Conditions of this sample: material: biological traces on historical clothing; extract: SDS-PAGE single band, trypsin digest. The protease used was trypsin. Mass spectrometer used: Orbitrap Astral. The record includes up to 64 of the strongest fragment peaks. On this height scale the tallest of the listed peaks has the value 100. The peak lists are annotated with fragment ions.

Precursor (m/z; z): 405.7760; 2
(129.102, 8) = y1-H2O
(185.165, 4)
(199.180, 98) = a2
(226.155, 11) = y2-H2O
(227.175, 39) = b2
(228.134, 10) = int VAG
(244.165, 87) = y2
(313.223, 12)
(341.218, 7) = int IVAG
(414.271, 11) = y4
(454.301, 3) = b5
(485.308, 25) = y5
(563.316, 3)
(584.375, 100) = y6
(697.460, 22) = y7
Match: IIVAGLPK (99%)
Elemental formula: C39H71N9O9
Precursor mass error: -0.0 ppm
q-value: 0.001
Precursor neutral mass: 809.537 Da
Stretches of unproven order: P7-K8